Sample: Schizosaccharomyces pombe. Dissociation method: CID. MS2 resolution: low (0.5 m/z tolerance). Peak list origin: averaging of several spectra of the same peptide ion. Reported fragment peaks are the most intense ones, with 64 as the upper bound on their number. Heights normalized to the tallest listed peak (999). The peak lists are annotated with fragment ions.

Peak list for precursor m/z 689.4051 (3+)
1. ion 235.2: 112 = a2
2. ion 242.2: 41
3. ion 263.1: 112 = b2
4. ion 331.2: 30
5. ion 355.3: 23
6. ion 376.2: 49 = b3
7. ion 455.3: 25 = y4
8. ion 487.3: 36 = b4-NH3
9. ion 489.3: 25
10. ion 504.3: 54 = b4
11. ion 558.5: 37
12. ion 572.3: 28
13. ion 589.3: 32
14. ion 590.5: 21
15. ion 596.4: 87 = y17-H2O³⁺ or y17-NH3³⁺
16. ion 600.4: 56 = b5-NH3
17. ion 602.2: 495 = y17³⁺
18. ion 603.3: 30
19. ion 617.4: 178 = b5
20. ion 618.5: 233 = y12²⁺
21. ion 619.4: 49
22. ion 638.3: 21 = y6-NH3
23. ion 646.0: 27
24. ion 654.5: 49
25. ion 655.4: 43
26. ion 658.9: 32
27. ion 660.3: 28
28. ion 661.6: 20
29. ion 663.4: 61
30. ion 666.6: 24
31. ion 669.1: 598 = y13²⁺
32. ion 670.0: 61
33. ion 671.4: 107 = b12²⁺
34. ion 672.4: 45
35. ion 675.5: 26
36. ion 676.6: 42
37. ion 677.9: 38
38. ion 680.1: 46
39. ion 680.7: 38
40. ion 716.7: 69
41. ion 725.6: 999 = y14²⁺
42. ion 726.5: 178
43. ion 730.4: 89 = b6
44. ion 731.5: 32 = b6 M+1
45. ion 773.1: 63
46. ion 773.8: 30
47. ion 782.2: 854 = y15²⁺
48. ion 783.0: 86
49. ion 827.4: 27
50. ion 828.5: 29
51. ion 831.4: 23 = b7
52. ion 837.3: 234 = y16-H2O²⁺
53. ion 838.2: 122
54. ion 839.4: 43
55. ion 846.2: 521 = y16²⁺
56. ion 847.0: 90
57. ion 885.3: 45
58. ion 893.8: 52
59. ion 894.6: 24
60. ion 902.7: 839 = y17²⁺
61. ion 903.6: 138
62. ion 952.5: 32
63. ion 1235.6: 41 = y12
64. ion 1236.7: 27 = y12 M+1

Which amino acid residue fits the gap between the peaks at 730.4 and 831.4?
The spacing of 101.0 matches threonine (T), whose residue mass is 101.0.

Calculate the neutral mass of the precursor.
2065.193 Da = 3 × (m/z − 1.00728).

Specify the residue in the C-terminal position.
That is lysine (K).

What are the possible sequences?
{"YVIQLLTPVSIIASLHGNK": 0.99}